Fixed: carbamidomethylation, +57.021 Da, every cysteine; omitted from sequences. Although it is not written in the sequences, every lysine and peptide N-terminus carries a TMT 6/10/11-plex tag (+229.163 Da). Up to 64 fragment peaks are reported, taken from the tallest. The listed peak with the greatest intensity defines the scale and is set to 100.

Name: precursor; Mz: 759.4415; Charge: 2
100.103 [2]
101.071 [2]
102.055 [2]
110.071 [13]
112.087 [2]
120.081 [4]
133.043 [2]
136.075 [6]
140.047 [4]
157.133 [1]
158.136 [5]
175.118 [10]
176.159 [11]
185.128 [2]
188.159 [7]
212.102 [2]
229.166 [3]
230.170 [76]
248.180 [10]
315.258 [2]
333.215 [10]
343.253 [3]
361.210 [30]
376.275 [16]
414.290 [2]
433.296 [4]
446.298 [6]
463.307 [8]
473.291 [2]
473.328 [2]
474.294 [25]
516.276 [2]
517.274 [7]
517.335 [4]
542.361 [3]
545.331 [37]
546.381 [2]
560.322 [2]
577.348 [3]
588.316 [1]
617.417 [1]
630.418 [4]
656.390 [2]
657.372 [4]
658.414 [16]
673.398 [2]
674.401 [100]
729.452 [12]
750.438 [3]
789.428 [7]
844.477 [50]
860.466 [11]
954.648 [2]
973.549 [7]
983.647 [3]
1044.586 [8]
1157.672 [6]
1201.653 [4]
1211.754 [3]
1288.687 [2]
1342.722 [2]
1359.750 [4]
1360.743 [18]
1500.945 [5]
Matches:
1) MLAIADPNSK | 0.99
Monoisotopic mass: 1516.8689 Da | Protein: EF-hand domain-containing protein (NEMVEDRAFT_v1g247005, A7SRU9)
Peak assignments:
- 674.401: y4
- 230.170: whole tag
- 844.477: b6
- 545.331: b3
- 361.210: b1
- 474.294: b2
- 376.275: y1
- 658.414: b4
- 729.452: b5
- 860.466: y6
- 333.215: a1
- 463.307: y2
- 1044.586: y8
- 789.428: y5
- 973.549: y7
- 1157.672: y9
- 446.298: a2
- 630.418: a4
- 657.372: y4-NH3
- 517.335: a3
- 577.348: y3
- 750.438: p-H2O^2
- 656.390: y4-H2O
- 212.102: int(PN)
- 560.322: y3-NH3
- 185.128: int(LA)
- 157.133: int(LA-CO)

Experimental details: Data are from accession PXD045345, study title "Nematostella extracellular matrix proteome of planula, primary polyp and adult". Sample origin: Nematostella vectensis. Mesoglea decellularized with N-lauryl-sarcosinate and water washes; proteins solubilized in 1 M DTT at 90 °C, TCA precipitated, SP3 trypsin digestion, TMT10plex labelling pooled as TMT9plex, offline high pH RP fractionation, LC-MS/MS on Q Exactive. Sample conditions: material: decellularized mesoglea (extracellular matrix). The proteins were cleaved with trypsin. Measured on Q Exactive.